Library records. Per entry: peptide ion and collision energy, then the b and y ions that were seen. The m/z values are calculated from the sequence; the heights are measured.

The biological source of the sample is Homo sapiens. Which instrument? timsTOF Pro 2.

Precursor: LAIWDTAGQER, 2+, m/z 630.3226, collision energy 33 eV
<pre>
185.128 ... 48 b2
298.213 ... 8 b3
484.292 ... 25 b4
489.242 ... 66 y4
560.279 ... 86 y5
661.326 ... 99 y6
700.366 ... 9 b6
776.353 ... 100 y7
962.433 ... 59 y8
1075.517 ... 28 y9
1146.554 ... 9 y10
</pre>

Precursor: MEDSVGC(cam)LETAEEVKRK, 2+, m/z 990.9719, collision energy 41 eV
<pre>
303.214 ... 27 y2
431.309 ... 16 y3
463.149 ... 56 b4
530.377 ... 100 y4
562.218 ... 26 b5
659.420 ... 55 y5
779.270 ... 15 b7
859.500 ... 41 y7
960.547 ... 13 y8
1089.590 ... 27 y9
1202.674 ... 15 y10
1322.524 ... 13 b12
</pre>

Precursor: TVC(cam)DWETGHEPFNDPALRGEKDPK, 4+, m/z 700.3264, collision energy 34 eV
<pre>
244.166 ... 100 y2
337.179 ... 16 y6++
359.193 ... 23 y3
361.154 ... 19 b3
476.181 ... 29 b4
487.287 ... 9 y4
555.817 ... 43 y10++
662.260 ... 16 b5
670.352 ... 20 y12++
673.352 ... 47 y6
792.412 ... 45 y14++
856.934 ... 14 y15++
1004.498 ... 16 y18++
1110.627 ... 16 y10
</pre>